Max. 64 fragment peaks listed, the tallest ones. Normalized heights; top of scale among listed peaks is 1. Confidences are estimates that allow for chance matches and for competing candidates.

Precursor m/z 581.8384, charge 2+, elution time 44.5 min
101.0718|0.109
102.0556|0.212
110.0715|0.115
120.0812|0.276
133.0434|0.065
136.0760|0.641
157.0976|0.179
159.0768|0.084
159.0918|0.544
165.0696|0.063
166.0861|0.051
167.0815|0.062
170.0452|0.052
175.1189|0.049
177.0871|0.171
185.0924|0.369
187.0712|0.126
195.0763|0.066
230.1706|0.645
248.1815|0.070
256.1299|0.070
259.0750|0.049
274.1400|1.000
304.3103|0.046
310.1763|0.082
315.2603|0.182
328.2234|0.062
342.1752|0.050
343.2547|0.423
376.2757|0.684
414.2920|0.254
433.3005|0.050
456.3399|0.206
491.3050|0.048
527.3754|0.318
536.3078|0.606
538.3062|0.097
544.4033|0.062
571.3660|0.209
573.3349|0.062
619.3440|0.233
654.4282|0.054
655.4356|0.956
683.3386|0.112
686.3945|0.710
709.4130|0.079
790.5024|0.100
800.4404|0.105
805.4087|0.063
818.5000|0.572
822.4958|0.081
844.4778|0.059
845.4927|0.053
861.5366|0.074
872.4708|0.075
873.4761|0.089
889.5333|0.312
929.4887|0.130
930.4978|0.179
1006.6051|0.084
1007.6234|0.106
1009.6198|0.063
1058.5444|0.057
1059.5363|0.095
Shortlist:
  (+229.16)-LALQYAPSA | 0.99
Modified residues: a TMT 6/10/11-plex tag on the N-terminus; Monoisotopic mass: 1161.6597 Da; Intensity explained: 46%; Bonds covered: 7 of 8; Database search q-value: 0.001; Neutral mass: 1161.662 Da
Peak labels: 274.1400 = y3, 655.4356 = b4, 230.1706 = whole tag, 136.0760 = immonium Y, 818.5000 = b5, 343.2547 = b1, 527.3754 = b3, 889.5333 = b6, 414.2920 = b2, 315.2603 = a1, 177.0871 = y2, 101.0718 = immonium Q, 790.5024 = a5, 159.0768 = y2-H2O, 861.5366 = a6, 256.1299 = y3-H2O

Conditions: Organism(s): Rattus norvegicus. Experimental condition: material: adenohypophysis; multiplexed conditions: negative control and GnRH (gonadorelin) treated. Protease used: trypsin. Acquisition details: instrument Q Exactive HF, fragmentation HCD.